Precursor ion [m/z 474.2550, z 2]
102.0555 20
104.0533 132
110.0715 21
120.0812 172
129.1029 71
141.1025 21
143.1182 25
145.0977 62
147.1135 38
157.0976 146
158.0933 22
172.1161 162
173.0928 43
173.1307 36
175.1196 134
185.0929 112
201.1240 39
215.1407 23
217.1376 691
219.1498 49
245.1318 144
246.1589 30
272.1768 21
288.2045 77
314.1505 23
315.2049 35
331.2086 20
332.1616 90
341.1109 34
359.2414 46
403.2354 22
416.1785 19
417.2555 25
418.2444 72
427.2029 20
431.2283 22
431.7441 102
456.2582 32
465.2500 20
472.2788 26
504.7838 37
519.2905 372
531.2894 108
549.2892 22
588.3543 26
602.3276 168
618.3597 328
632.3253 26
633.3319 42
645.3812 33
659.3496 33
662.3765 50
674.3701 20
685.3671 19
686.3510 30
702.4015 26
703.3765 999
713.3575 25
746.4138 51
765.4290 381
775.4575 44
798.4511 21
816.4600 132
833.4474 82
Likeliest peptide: MITANEIR 0.99
Precursor error: +5.1 ppm | Backbone bonds with an ion: 6 of 7 | Observed mass: 946.495 Da | Order not fixed by the main ion series: N5-E6
Assigned peaks:
| m/z | ion |
|---|---|
| 703.3765 | y6 |
| 217.1376 | a2 |
| 602.3276 | y5 |
| 245.1318 | b2 |
| 175.1196 | y1 |
| 104.0533 | M immonium |
| 816.4600 | y7 |
| 531.2894 | y4 |
| 288.2045 | y2 |
| 145.0977 | int TA-CO |
| 173.0928 | int TA |
| 686.3510 | y6-NH3 |
| 215.1407 | int IT |
| 158.0933 | y1-NH3 |
| 798.4511 | y7-H2O |
| 102.0555 | E immonium |
| 465.2500 | parent-H2O^2+ |
| 416.1785 | int TANE |
| 685.3671 | y6-H2O |

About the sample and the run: The study covers Nitratidesulfovibrio vulgaris str. Hildenborough and Methanococcus maripaludis S2. Experimental condition: material: whole cells; medium: CCMA medium, anaerobic, 37 °C; time: stationary phase. The peptides result from digestion with trypsin. Fragmentation: HCD; instrument: Orbitrap Exploris 480.